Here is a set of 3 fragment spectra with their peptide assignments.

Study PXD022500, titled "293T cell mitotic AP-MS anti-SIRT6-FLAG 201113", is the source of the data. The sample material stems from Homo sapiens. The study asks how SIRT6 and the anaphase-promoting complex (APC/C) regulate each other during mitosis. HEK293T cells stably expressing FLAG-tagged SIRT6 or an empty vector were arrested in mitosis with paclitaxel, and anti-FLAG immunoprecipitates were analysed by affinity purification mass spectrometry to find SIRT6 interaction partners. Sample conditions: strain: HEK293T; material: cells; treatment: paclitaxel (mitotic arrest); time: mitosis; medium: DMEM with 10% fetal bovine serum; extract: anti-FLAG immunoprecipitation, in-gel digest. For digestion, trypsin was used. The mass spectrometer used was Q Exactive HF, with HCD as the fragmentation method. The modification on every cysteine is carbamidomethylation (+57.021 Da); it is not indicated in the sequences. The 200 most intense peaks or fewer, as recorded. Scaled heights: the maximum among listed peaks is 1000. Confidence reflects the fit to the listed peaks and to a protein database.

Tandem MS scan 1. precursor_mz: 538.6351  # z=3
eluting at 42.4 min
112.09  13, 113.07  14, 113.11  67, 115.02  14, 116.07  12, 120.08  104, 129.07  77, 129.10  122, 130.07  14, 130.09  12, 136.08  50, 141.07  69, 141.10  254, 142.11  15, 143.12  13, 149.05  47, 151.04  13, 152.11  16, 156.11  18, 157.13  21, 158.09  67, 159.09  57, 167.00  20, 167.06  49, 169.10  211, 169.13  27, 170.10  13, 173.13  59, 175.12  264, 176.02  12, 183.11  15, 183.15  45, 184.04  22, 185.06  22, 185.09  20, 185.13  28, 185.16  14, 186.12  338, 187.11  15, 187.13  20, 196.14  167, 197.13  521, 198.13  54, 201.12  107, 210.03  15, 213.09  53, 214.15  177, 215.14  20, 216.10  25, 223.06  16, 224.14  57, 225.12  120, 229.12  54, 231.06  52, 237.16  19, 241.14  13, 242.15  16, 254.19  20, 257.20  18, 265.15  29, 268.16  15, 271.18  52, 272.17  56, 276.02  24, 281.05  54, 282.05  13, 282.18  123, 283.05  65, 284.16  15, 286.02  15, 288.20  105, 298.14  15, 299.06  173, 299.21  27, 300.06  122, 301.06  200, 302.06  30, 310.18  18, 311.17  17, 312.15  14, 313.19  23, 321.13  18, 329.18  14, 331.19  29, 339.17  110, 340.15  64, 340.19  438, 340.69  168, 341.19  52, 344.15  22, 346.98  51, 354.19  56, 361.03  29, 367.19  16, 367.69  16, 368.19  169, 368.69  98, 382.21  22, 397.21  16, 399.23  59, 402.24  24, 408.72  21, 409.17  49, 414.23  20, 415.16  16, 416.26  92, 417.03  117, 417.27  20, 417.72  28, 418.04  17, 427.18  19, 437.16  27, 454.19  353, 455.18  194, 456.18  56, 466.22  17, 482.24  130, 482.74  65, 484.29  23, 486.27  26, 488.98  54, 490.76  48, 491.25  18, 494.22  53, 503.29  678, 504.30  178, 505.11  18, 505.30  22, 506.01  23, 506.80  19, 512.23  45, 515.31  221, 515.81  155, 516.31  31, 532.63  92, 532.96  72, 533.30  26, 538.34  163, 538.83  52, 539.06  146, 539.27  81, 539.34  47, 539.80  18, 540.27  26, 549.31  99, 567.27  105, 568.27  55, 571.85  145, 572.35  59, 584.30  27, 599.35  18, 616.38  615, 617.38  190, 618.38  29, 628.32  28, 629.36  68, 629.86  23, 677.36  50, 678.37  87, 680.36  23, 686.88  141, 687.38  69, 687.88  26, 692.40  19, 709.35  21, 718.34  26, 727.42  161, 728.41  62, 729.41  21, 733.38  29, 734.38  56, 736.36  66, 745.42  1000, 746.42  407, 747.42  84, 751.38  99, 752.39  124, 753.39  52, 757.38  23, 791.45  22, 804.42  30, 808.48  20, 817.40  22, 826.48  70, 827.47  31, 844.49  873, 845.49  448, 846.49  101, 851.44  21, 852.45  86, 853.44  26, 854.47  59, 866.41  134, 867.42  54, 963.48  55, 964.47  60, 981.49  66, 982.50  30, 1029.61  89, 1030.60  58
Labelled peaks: 175.12 is y1 +R, 288.20 is y2 +L, 416.26 is y3 +Q, 503.29 is y4 +S, 616.38 is y5 +L, 745.42 is y6 +E, 844.49 is y7 +V, 628.32 is b5, 158.09 is y1-NH3, 271.18 is y2-NH3, 399.23 is y3-NH3, 486.27 is y4-NH3, 599.35 is y5-NH3, 727.42 is y6-H2O, 826.48 is y7-H2O, 414.23 is y7-NH3++, 225.12 is b2-H2O, 752.39 is b7-H2O, 852.45 is b8-NH3, 981.49 is b9-NH3, 490.76 is b9-H2O++, 491.25 is b9-NH3++, 215.14 is a2, 532.63 is precursor-H2O+++, 242.15 is AAV internal, 311.17 is LSQ-H2O internal, 329.18 is LSQ internal, 112.09 is imm R-NH3, 417.27 is y3 isotope, 504.30 is y4 isotope, 505.30 is y4 2nd isotope, 532.96 is precursor-H2O+++ isotope, 533.30 is precursor-H2O+++ 2nd isotope, 617.38 is y5 isotope, 618.38 is y5 2nd isotope, 746.42 is y6 isotope, 747.42 is y6 2nd isotope, 845.49 is y7 isotope, 846.49 is y7 2nd isotope, 853.44 is b8-NH3 isotope, 982.50 is b9-NH3 isotope
Best hit: EIKQEAAVELSQLR
Confidence: 99%
Matched intensity: 39%; Cleavages seen: 8 of 13; From protein: Putative cytochrome b-c1 complex subunit Rieske-like protein 1 (UQCRFS1P1, P0C7P4)

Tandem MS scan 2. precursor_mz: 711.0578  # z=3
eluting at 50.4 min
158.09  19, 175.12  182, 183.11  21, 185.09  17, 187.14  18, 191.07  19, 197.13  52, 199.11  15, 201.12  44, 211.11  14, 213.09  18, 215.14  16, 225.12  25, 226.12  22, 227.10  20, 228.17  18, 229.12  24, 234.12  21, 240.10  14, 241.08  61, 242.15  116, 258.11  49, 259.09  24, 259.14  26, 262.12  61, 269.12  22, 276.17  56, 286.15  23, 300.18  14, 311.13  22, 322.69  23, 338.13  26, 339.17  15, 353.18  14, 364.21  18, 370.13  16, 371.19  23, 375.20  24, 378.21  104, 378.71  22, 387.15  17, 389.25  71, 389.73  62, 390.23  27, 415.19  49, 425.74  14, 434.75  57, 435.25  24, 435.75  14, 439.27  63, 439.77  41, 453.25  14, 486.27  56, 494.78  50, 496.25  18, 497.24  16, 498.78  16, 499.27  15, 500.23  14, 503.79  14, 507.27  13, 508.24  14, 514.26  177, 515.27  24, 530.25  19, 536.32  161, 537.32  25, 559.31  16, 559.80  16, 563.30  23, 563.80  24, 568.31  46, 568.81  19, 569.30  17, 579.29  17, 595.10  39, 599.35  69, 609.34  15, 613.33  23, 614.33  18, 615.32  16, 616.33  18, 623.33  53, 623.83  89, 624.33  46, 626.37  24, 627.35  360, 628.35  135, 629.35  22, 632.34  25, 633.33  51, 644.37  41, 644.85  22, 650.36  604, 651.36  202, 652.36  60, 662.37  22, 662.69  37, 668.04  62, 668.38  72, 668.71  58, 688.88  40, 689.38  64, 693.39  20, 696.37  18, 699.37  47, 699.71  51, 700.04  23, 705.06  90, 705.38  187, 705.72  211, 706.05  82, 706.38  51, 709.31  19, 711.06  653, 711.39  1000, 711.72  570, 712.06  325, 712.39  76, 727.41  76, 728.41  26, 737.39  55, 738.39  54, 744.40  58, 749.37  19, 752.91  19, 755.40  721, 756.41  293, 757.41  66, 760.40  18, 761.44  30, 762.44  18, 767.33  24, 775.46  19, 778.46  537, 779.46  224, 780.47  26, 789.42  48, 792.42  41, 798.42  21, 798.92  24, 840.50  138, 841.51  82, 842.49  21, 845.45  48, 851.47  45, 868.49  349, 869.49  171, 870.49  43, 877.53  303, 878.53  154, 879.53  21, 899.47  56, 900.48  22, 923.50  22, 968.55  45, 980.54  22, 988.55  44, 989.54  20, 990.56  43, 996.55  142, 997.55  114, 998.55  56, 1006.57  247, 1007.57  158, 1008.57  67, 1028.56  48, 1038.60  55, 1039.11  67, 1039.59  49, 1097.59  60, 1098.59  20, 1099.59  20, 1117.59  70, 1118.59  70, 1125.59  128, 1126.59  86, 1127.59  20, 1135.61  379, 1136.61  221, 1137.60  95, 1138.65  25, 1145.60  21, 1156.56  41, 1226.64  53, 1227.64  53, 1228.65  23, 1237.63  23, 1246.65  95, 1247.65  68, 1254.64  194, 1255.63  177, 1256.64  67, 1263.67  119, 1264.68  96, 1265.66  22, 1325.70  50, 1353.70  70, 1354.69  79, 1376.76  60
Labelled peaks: 175.12 is y1 +R, 276.17 is y2 +T, 389.25 is y3 +I, 536.32 is y4 +F, 650.36 is y5 +N, 778.46 is y6 +K, 389.73 is y6++, 877.53 is y7 +V, 439.27 is y7++, 1006.57 is y8 +E, 503.79 is y8++, 1135.61 is y9 +E, 568.31 is y9++, 1263.67 is y10 +Q, 632.34 is y10++, 1376.76 is y11 +L, 688.88 is y11++, 752.91 is y12++ +Q, 923.50 is y15++ +EVL, 668.04 is y16+++ +R, 286.15 is b2 +ER, 415.19 is b3 +E, 514.26 is b4 +V, 627.35 is b5 +L, 755.40 is b6 +Q, 378.21 is b6++, 868.49 is b7 +L, 434.75 is b7++, 996.55 is b8 +Q, 498.78 is b8++, 1125.59 is b9 +E, 563.30 is b9++, 1254.64 is b10 +E, 1353.70 is b11 +V, 798.42 is b13++ +KN, 158.09 is y1-NH3, 259.14 is y2-NH3, 633.33 is y5-NH3, 988.55 is y8-H2O, 494.78 is y8-H2O++, 1117.59 is y9-H2O, 1118.59 is y9-NH3, 559.31 is y9-H2O++, 1246.65 is y10-NH3, 623.33 is y10-H2O++, 623.83 is y10-NH3++, 744.40 is y12-NH3++, 269.12 is b2-NH3, 496.25 is b4-H2O, 497.24 is b4-NH3, 609.34 is b5-H2O, 737.39 is b6-H2O, 851.47 is b7-NH3, 425.74 is b7-H2O++, 789.42 is b13-H2O++, 486.27 is a4, 599.35 is a5, 727.41 is a6, 968.55 is a8, 1097.59 is a9, 1226.64 is a10, 1325.70 is a11, 705.06 is precursor-H2O+++, 705.38 is precursor-NH3+++, 711.06 is precursor+++, 187.14 is IT-CO internal, 197.13 is IT-H2O internal, 201.12 is EV-CO internal, 211.11 is EV-H2O internal, 215.14 is IT internal, 228.17 is VK internal, 229.12 is EV internal, 234.12 is NF-CO internal, 240.10 is QE-H2O internal, 241.08 is EE-H2O internal, 242.15 is LQ internal, 258.11 is QE internal, 259.09 is EE internal, 262.12 is NF internal, 353.18 is LQE-H2O internal, 371.19 is LQE internal, 375.20 is NFI internal, 387.15 is QEE internal, 500.23 is LQEE internal, 378.71 is b6++ isotope, 390.23 is y6++ isotope, 435.25 is b7++ isotope, 439.77 is y7++ isotope, 499.27 is b8++ isotope, 515.27 is b4 isotope, 537.32 is y4 isotope, 563.80 is b9++ isotope, 568.81 is y9++ isotope, 569.30 is y9++ 2nd isotope, 624.33 is y10-NH3++ isotope, 628.35 is b5 isotope, 629.35 is b5 2nd isotope, 651.36 is y5 isotope, 668.38 is y16+++ isotope, 668.71 is y16+++ 2nd isotope, 689.38 is y11++ isotope, 705.72 is precursor-NH3+++ isotope, 706.05 is precursor-NH3+++ 2nd isotope, 711.39 is precursor+++ isotope, 711.72 is precursor+++ 2nd isotope, 712.06 is precursor+++ 3rd isotope, 728.41 is a6 isotope, 756.41 is b6 isotope, 757.41 is b6 2nd isotope, 779.46 is y6 isotope, 780.47 is y6 2nd isotope, 798.92 is b13++ isotope, 869.49 is b7 isotope, 870.49 is b7 2nd isotope, 878.53 is y7 isotope, 879.53 is y7 2nd isotope, 989.54 is y8-H2O isotope, 997.55 is b8 isotope, 998.55 is b8 2nd isotope, 1007.57 is y8 isotope, 1008.57 is y8 2nd isotope, 1098.59 is a9 isotope, 1099.59 is a9 2nd isotope, 1126.59 is b9 isotope, 1127.59 is b9 2nd isotope, 1136.61 is y9 isotope, 1227.64 is a10 isotope, 1228.65 is a10 2nd isotope, 1247.65 is y10-NH3 isotope, 1255.63 is b10 isotope, 1256.64 is b10 2nd isotope, 1264.68 is y10 isotope, 1354.69 is b11 isotope
Best hit: EREVLQLQEEVKNFITR
Confidence: 98%
Matched intensity: 87%; Cleavages seen: 16 of 16; From protein: Small ribosomal subunit protein mS26 (MRPS26, Q9BYN8)

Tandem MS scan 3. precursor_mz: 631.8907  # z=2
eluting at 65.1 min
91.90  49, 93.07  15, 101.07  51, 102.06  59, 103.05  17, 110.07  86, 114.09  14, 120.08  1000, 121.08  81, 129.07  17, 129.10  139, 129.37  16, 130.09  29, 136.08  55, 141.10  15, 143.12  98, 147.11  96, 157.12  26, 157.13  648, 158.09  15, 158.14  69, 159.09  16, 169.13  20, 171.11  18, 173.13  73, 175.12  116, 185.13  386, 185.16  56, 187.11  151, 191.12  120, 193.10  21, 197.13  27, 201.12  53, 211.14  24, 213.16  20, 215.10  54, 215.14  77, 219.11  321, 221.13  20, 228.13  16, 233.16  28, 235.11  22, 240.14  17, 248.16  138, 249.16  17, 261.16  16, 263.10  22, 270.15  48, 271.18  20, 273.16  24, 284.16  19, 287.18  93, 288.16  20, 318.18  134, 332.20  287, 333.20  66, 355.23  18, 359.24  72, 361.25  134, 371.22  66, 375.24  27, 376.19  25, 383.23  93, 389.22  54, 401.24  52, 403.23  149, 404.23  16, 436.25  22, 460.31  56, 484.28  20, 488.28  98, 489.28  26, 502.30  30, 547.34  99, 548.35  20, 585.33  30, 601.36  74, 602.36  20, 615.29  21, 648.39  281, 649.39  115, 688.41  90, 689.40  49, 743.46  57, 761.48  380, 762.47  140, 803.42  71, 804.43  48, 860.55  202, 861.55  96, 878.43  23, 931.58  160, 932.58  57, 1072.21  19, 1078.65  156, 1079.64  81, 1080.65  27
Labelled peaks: 147.11 is y1 +K, 248.16 is y2 +T, 361.25 is y3 +L, 460.31 is y4 +V, 547.34 is y5 +S, 648.39 is y6 +T, 761.48 is y7 +L, 860.55 is y8 +V, 931.58 is y9 +A, 1078.65 is y10 +F, 185.13 is b2 +AI, 332.20 is b3 +F, 403.23 is b4 +A, 129.10 is y1-H2O, 130.09 is y1-NH3, 743.46 is y7-H2O, 157.13 is a2, 375.24 is a4, 143.12 is AV-CO internal, 171.11 is AV internal, 185.16 is VL-CO internal, 187.11 is SV internal, 191.12 is FA-CO internal, 197.13 is LT-H2O internal, 213.16 is VL internal, 215.14 is LT internal, 219.11 is FA internal, 233.16 is IF-CO internal, 261.16 is IF internal, 270.15 is TSV-H2O internal, 288.16 is TSV internal, 318.18 is FAV internal, 401.24 is VLTS internal, 120.08 is imm F, 121.08 is imm F isotope, 158.14 is a2 isotope, 249.16 is y2 isotope, 333.20 is b3 isotope, 548.35 is y5 isotope, 649.39 is y6 isotope, 762.47 is y7 isotope, 861.55 is y8 isotope
Best hit: AIFAVLTSVLTK
Confidence: 99%
Matched intensity: 74%; Cleavages seen: 10 of 11; From protein: General transcription factor 3C polypeptide 3 (GTF3C3, Q9Y5Q9)